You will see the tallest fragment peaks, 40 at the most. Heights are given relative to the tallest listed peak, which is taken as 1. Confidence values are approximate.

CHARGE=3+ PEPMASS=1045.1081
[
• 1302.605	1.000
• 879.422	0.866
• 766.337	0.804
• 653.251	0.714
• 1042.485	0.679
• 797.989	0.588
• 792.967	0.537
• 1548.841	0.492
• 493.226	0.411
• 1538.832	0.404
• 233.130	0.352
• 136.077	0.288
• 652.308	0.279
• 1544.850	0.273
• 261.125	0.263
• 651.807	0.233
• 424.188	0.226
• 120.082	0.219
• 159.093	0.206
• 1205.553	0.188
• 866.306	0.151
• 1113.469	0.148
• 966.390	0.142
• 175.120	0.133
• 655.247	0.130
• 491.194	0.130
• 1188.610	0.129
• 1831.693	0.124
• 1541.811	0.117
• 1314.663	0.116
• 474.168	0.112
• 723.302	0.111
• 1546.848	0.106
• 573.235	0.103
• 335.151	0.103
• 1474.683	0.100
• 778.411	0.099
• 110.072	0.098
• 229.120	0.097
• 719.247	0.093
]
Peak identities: 175.120 y1 +R, 335.151 y2 +C[Carbamidomethyl], 493.226 y4 +GT, 653.251 y5 +C[Carbamidomethyl], 766.337 y6 +L, 879.422 y7 +L, 1042.485 y8 +Y, 1205.553 y9 +Y, 1302.605 y10 +P, 651.807 y10^2, 723.302 b7, 966.390 b9 +GW, 1113.469 b10 +F, 1831.693 b18, 491.194 b5-H2O, 233.130 internal PY-CO, 261.125 internal PY, 424.188 internal PYY, 120.082 immonium F, 136.077 immonium Y, 159.093 immonium W, 652.308 y10^2 isotope
Leading candidate: SNGSYVDGWFGGEC[Carbamidomethyl]GSGNPYYLLC[Carbamidomethyl]GTC[Carbamidomethyl]R
Probability: 90%
Elemental formula: C134H189N37O45S3
Theoretical neutral mass: 3132.2800 Da
Precursor mass error: +7.2 ppm
Share of listed intensity explained: 67%
From protein: Probable E3 ubiquitin-protein ligase HERC1 (HERC1, Q15751)
Protein positions: 3013-3040
Organism: Homo sapiens
Precursor neutral mass: 3132.302 Da

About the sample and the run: The sample was sourced from Homo sapiens. Sample details: extract: whole proteome; method: triplex SILAC (light/medium/heavy), basic reversed-phase fractionation, Q Exactive; silac mix: light DMSO, medium lenalidomide 1 uM, heavy lenalidomide 10 uM; fraction: 21. The protease here was trypsin. The technique used to fragment the peptides was HCD.